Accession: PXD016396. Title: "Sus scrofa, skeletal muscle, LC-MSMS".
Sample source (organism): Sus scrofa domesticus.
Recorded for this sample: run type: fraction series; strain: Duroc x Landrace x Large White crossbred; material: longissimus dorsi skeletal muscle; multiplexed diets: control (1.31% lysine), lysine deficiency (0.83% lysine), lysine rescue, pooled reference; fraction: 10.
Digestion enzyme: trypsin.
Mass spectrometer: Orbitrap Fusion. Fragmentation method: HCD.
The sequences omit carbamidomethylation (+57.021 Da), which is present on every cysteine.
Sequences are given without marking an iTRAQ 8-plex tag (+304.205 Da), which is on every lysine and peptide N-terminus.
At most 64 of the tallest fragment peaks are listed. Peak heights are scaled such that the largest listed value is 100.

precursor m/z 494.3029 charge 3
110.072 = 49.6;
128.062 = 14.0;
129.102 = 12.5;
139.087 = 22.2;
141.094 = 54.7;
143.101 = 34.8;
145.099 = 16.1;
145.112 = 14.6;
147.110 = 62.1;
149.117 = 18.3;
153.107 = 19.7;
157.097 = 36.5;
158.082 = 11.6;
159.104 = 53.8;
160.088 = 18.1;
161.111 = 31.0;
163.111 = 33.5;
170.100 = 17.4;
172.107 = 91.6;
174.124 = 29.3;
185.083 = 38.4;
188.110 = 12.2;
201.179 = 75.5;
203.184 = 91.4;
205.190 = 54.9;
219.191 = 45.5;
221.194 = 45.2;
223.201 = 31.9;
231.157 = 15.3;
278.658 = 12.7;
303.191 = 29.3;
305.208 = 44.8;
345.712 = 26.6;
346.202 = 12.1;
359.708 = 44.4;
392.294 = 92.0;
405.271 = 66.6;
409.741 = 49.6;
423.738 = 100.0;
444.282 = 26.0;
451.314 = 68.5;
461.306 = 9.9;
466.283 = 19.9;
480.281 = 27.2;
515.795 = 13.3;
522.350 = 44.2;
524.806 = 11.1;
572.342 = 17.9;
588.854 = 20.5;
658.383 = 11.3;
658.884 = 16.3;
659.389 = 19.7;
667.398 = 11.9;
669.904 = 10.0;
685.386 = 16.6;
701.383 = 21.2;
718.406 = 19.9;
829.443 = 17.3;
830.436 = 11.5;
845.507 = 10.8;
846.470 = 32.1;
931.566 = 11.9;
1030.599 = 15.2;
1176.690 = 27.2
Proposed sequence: RQEQIAK
How sure: high, 98%
Explained intensity: 24%
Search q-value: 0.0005
Neutral mass: 1479.887 Da
Order not shown by the fragments: Q2-E3
Identified fragments: y1 +K at 451.314, y2 +A at 522.350, b1 +R at 461.306, b1²⁺ at 231.157, b3 +QE at 718.406, b3²⁺ at 359.708, b4 +Q at 846.470, b4²⁺ at 423.738, b5²⁺ +I at 480.281, b6 +A at 1030.599, b6²⁺ at 515.795, b2-NH3 at 572.342, b3-NH3 at 701.383, b4-NH3 at 829.443, tag ion at 305.208